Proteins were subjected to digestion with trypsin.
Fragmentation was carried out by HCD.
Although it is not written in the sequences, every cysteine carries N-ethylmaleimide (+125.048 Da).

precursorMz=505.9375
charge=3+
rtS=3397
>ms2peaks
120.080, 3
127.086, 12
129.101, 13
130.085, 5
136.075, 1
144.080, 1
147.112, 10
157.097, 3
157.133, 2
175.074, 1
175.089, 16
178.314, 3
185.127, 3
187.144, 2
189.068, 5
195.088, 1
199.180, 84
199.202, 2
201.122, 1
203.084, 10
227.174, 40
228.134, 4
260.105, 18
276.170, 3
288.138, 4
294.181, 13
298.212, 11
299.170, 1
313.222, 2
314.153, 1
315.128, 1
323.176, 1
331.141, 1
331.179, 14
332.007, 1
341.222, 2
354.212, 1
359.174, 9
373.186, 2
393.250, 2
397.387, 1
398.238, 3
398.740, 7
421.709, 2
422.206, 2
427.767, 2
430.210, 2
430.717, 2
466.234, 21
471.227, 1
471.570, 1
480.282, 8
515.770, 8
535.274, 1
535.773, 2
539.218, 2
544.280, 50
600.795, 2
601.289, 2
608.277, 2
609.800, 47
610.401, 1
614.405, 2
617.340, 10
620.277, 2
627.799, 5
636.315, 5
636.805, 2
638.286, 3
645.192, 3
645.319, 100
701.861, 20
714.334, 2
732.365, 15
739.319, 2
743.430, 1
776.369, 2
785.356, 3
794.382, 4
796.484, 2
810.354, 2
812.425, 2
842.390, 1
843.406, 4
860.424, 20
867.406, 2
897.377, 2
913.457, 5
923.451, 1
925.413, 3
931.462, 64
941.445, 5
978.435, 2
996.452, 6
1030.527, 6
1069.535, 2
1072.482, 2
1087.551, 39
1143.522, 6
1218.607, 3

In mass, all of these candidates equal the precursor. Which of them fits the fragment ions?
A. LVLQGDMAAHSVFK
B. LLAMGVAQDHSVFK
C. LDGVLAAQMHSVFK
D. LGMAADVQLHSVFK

The answer is B. Matched ions (b and y): 6 for A, 19 for B, 6 for C and 7 for D.

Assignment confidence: 99%
Labelled peaks: 645.319 -> y12²⁺, 199.180 -> a2, 931.462 -> y8, 544.280 -> y10²⁺, 609.800 -> y11²⁺, 227.174 -> b2, 1087.551 -> y10, 466.234 -> y8²⁺, 860.424 -> y7, 701.861 -> y13²⁺, 260.105 -> internal-AMG, 175.089 -> internal-AM-CO, 732.365 -> y6, 129.101 -> y1-H2O, 294.181 -> y2, 298.212 -> b3, 617.340 -> y5, 203.084 -> internal-AM, 147.112 -> y1, 359.174 -> internal-AMGV, 480.282 -> y4, 515.770 -> y9²⁺, 1030.527 -> y9, 130.085 -> y1-NH3, 636.315 -> y12-H2O²⁺, 913.457 -> y8-H2O, 189.068 -> internal-MG, 288.138 -> internal-MGV, 843.406 -> y7-NH3, 228.134 -> internal-GVA, 120.080 -> immonium F, 157.097 -> internal-GV, 185.127 -> internal-LA, 276.170 -> y2-H2O, 157.133 -> internal-LA-CO, 1069.535 -> y10-H2O, 422.206 -> y7-NH3²⁺, 430.717 -> y7²⁺, 393.250 -> y3, 421.709 -> y7-H2O²⁺, 600.795 -> y11-H2O²⁺, 636.805 -> y12-NH3²⁺, 601.289 -> y11-NH3²⁺, 299.170 -> internal-VAQ, 535.274 -> y10-H2O²⁺, 315.128 -> internal-AQD